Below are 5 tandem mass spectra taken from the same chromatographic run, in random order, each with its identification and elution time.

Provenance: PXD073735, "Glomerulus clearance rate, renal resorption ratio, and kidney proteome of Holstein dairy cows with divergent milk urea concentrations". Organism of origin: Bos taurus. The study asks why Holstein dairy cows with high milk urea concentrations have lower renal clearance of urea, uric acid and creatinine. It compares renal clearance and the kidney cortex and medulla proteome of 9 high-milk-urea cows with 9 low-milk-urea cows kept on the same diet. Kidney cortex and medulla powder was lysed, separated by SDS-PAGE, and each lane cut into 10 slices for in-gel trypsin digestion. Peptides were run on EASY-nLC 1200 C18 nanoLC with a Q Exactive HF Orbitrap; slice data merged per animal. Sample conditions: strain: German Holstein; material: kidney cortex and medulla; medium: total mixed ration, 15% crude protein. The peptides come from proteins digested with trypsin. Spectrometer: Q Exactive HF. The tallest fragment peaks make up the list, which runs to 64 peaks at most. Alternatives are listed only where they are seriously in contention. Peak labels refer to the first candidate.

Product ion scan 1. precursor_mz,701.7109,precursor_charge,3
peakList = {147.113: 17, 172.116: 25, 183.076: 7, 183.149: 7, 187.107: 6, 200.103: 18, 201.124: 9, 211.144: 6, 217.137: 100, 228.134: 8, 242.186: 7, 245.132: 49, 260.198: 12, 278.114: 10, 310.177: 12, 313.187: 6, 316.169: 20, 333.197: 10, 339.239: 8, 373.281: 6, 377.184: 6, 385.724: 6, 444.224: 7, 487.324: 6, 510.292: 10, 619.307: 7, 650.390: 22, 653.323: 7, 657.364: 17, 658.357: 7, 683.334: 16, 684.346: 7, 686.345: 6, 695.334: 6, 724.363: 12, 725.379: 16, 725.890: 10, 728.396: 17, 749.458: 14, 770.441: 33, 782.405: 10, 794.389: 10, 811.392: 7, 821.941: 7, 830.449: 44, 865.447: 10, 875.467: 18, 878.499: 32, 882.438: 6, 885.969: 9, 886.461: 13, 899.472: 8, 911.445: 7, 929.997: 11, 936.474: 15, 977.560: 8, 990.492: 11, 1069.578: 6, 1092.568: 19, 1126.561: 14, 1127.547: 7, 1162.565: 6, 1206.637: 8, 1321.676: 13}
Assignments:
147.113	y1
183.149	int(PL-CO)
200.103	int(AQ)
211.144	int(PL)
217.137	a2
228.134	int(NI)
242.186	y2-H2O
245.132	b2
260.198	y2
278.114	int(YN)
313.187	int(LAQ)
316.169	b3
339.239	int(PLK)
373.281	y3
377.184	int(VYN)
444.224	b4
487.324	y4
650.390	y5
683.334	int(PLKDND)
725.379	y12(2+)
749.458	y6
821.941	y14-NH3(2+)
830.449	y14(2+)
878.499	y7
885.969	y15-NH3(2+)
929.997	y16(2+)
977.560	y8
1126.561	b10
1206.637	y10
1321.676	y11
Top hit: MLAQPLKDNDVEVYNIIK
How sure: 0.99
RT (min): 65.8

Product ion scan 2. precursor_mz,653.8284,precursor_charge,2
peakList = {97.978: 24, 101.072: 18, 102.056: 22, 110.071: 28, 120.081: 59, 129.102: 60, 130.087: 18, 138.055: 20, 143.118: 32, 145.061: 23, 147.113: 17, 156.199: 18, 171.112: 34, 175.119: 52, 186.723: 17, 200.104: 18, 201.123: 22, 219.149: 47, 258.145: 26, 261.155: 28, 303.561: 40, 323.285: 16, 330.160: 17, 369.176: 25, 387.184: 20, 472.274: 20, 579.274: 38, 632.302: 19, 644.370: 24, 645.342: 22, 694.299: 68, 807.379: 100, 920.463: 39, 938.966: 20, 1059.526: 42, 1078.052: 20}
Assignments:
102.056	imm. E
143.118	a2
171.112	b2
175.119	y1
258.145	b3
369.176	b4-H2O
387.184	b4
579.274	y5
694.299	y6
807.379	y7
920.463	y8
Top hit: LGSEIIDSSTER
How sure: 0.99
RT (min): 41.0

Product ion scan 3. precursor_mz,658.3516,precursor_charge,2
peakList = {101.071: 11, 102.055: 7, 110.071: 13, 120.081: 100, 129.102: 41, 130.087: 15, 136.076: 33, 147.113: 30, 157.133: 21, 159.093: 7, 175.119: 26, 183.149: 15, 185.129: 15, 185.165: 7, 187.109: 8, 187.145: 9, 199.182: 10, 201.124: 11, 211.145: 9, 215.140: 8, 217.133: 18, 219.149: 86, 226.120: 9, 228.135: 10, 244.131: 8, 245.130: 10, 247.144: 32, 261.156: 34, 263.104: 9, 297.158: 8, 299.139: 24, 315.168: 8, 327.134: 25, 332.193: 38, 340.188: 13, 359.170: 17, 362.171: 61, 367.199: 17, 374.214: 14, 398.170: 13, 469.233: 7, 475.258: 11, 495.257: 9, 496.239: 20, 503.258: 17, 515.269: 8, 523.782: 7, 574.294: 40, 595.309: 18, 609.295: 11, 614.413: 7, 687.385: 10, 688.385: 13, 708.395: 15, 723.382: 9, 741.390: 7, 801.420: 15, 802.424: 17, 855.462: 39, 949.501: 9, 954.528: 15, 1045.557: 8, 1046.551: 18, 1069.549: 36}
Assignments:
102.055	imm. E
120.081	imm. F
129.102	y1-H2O
130.087	y1-NH3
136.076	imm. Y
147.113	y1
219.149	a2
247.144	b2
263.104	int(FD)
362.171	b3
367.199	y3
475.258	int(DVFL)
496.239	y4
595.309	y5
708.395	y6
855.462	y7
949.501	b8
954.528	y8
1069.549	y9
Top hit: VFDVFLVEGYK
How sure: 0.99
RT (min): 78.8

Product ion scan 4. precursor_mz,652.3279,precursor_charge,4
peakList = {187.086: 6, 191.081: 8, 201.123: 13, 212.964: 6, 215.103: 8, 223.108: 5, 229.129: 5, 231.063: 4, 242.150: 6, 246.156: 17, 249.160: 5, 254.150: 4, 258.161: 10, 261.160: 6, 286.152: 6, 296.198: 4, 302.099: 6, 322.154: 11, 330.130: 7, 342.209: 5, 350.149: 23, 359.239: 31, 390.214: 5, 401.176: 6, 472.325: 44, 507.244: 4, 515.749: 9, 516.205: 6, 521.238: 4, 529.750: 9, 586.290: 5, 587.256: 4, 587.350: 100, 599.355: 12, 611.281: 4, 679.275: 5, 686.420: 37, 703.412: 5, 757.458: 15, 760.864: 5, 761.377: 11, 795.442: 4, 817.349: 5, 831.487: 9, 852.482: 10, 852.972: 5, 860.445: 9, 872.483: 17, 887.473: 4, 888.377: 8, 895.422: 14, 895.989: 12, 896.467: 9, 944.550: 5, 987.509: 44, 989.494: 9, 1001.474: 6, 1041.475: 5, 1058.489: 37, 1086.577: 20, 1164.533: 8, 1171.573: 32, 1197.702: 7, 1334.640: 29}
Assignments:
215.103	int(VD)
229.129	y2-NH3
231.063	int(DD)
242.150	b3
246.156	y2
258.161	int(WV-CO)
286.152	int(WV)
302.099	int(DDA)
322.154	int(YW-CO)
330.130	int(VDD)
342.209	y3-NH3
350.149	int(YW)
359.239	y3
472.325	y4
516.205	int(WVDD)
521.238	b10-NH3(2+)
529.750	b10(2+)
586.290	b11(2+)
587.350	y5
686.420	y6
757.458	y7
760.864	b13(2+)
872.483	y8
895.422	b9
987.509	y9
1001.474	b18-H2O(2+)
1058.489	b10
1086.577	y10
1171.573	b11
1334.640	b12
Top hit: GLALDHSSNYIYWVDDAVDLIAR
How sure: 0.99
RT (min): 85.7

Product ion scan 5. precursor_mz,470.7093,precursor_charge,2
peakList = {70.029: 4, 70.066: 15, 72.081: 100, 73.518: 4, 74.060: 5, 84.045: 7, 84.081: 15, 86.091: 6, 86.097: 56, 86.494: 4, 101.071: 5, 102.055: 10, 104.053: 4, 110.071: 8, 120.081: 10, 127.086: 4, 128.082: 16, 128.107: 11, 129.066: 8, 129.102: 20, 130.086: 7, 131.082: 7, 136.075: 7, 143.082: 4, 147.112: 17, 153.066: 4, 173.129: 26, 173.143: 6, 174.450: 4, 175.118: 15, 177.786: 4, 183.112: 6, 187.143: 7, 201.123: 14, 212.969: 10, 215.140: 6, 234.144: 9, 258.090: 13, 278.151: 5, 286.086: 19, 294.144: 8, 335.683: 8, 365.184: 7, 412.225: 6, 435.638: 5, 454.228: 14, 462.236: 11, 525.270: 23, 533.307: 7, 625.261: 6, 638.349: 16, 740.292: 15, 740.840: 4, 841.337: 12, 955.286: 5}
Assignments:
72.081	imm. V
74.060	imm. T
84.045	imm. E-H2O
84.081	imm. K-NH3
102.055	imm. E
104.053	imm. M
129.102	y1-H2O
130.086	y1-NH3
147.112	y1
173.129	a2
183.112	b2-H2O
201.123	b2
278.151	y2
365.184	y3
625.261	y5
740.292	y6
841.337	y7
Top hit: VTDMESMK
How sure: 0.99
RT (min): 22.0